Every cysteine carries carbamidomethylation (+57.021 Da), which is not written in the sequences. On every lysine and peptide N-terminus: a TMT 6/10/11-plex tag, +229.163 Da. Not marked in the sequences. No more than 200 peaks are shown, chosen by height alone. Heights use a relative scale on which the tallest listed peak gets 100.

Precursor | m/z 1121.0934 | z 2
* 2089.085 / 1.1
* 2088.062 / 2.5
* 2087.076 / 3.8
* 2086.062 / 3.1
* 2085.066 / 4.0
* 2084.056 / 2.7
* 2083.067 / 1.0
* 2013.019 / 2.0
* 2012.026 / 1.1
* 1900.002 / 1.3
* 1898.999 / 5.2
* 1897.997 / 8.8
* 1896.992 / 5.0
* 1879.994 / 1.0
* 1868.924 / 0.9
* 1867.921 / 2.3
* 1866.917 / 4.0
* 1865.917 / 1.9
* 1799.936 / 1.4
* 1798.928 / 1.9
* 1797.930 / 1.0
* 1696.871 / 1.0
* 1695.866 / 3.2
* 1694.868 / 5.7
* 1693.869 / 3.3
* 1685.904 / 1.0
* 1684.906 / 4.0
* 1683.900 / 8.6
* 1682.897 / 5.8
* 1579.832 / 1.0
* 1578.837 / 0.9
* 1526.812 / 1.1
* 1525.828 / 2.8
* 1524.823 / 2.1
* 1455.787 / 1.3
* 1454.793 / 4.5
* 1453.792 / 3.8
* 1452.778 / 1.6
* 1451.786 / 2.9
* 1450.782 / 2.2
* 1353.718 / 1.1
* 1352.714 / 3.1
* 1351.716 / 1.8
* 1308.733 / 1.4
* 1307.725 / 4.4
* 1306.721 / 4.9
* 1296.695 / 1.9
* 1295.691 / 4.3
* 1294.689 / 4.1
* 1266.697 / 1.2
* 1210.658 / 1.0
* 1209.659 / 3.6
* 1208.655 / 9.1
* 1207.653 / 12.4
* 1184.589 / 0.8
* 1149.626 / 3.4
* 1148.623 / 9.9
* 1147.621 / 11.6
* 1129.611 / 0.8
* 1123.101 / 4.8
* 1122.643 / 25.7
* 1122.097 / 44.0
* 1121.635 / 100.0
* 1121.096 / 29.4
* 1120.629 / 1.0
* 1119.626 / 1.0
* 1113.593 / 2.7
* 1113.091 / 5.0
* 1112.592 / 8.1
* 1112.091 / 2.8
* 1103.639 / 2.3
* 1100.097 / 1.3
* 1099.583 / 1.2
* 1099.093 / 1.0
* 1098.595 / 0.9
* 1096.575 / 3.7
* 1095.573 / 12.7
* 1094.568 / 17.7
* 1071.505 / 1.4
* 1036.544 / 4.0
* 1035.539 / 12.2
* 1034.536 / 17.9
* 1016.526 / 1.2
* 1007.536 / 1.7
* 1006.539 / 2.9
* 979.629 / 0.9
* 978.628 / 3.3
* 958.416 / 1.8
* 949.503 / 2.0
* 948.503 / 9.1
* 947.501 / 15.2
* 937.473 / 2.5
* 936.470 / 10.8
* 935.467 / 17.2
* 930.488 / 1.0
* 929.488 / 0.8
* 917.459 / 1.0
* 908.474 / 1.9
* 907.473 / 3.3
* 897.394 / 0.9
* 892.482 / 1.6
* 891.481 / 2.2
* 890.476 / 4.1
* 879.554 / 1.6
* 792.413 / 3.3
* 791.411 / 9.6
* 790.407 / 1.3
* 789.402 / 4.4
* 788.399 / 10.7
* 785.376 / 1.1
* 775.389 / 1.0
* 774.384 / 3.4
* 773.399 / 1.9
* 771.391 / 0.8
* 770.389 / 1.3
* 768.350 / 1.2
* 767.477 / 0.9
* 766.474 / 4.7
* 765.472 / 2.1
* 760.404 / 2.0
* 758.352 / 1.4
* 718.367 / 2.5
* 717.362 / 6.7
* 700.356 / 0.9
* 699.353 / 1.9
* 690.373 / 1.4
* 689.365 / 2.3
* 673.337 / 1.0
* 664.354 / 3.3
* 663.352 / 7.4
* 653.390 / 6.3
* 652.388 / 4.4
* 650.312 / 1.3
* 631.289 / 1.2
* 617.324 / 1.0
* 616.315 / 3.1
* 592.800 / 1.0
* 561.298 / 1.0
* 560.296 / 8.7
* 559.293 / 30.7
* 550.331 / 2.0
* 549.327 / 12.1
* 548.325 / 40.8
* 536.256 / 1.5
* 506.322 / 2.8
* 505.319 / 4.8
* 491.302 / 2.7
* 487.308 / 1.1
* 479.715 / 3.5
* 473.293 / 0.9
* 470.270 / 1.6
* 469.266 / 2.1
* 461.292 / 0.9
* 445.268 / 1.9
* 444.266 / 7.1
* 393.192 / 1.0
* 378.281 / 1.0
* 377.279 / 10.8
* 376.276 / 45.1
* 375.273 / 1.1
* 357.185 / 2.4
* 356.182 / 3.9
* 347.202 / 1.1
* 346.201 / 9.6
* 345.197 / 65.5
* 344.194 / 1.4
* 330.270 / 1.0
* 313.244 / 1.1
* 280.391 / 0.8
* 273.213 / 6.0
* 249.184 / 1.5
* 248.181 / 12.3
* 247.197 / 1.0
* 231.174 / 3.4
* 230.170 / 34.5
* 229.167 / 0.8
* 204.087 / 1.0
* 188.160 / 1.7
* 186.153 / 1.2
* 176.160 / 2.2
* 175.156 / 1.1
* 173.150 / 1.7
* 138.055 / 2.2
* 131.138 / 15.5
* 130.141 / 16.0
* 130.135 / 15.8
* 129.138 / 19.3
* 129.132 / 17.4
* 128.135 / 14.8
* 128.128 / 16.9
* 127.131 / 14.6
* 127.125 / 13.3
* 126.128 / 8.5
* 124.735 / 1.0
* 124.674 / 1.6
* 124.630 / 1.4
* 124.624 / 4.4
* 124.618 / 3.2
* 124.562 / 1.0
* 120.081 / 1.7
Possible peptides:
  N[+0.9840]VDGTAFVIFGVQDGDK, probability 0.99
PTMs: deamidation on N1
Chemical formula: C95[13C]8H159N21[15N]2O32
Calculated mass: 2240.1731 Da
Bonds covered: 16 of 16
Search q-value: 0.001
Protein: Complement C3 (C3, P01027)
Observed mass: 2240.172 Da
Residues the ladder does not order: none
Assignments:
120.08,immonium F
126.13,reporter
127.13,reporter
127.13,reporter
128.13,reporter
128.14,reporter
129.13,reporter
129.14,reporter
130.14,reporter
130.14,reporter
131.14,reporter
230.17,intact tag
231.17,intact tag iso1
345.20,b1
346.20,b1 iso1
347.20,b1 iso2
376.28,y1
377.28,y1 iso1
378.28,y1 iso2
444.27,b2
445.27,b2 iso1
473.29,y2-H2O
491.30,y2
548.33,y3
549.33,y3 iso1
550.33,y3 iso2
559.29,b3
560.30,b3 iso1
561.30,b3 iso2
616.32,b4
617.32,b4 iso1
663.35,y4
664.35,y4 iso1
689.37,a5
690.37,a5 iso1
699.35,b5-H2O
700.36,b5-H2O iso1
717.36,b5
718.37,b5 iso1
760.40,a6
770.39,b6-H2O
771.39,b6-H2O iso1
773.40,y5-H2O
774.38,y5-NH3
775.39,y5-NH3 iso1
788.40,b6
789.40,b6 iso1
790.41,b6 iso2
791.41,y5
792.41,y5 iso1
890.48,y6
891.48,y6 iso1
892.48,y6 iso2
907.47,a7
908.47,a7 iso1
917.46,b7-H2O
929.49,y7-H2O
930.49,y7-H2O iso1
935.47,b7
936.47,b7 iso1
937.47,b7 iso2
947.50,y7
948.50,y7 iso1
949.50,y7 iso2
1006.54,a8
1007.54,a8 iso1
1016.53,b8-H2O
1034.54,b8
1035.54,b8 iso1
1036.54,b8 iso2
1094.57,y8
1095.57,y8 iso1
1096.58,y8 iso2
1112.09,prec-H2O^2
1112.59,prec-NH3^2
1113.09,prec-NH3^2 iso1
1113.59,prec-NH3^2 iso2
1119.63,a9
1120.63,a9 iso1
1121.10,prec^2
1129.61,b9-H2O
1147.62,b9
1148.62,b9 iso1
1149.63,b9 iso2
1207.65,y9
1208.66,y9 iso1
1209.66,y9 iso2
1210.66,y9 iso3
1266.70,a10
1294.69,b10
1295.69,b10 iso1
1296.70,b10 iso2
1306.72,y10
1307.73,y10 iso1
1308.73,y10 iso2
1351.72,b11
1450.78,b12
1451.79,b12 iso1
1452.78,b12 iso2
1453.79,y11
1454.79,y11 iso1
1455.79,y11 iso2
1524.82,y12
1525.83,y12 iso1
1578.84,b13
1579.83,b13 iso1
1682.90,y14
1683.90,y14 iso1
1684.91,y14 iso2
1685.90,y14 iso3
1693.87,b14
1694.87,b14 iso1
1695.87,b14 iso2
1696.87,b14 iso3
1797.93,y15
1798.93,y15 iso1
1799.94,y15 iso2
1865.92,b16
1866.92,b16 iso1
1867.92,b16 iso2
1868.92,b16 iso3
1896.99,y16
1898.00,y16 iso1
1899.00,y16 iso2
1900.00,y16 iso3

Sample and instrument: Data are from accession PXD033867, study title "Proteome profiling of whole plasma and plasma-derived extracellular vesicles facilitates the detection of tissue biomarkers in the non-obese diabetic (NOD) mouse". The sample was sourced from Mus musculus. Plasma depleted of albumin, transferrin and IgG, TMT 10-plex labelled, peptides fractionated by HiRIEF (IPG 3-10), then LC-MS/MS on Q Exactive HF. Recorded for this sample: strain: NOD; fraction: HiRIEF fraction 01. The peptides come from proteins digested with trypsin. Tandem mass spectra were obtained on Q Exactive HF by means of HCD fragmentation.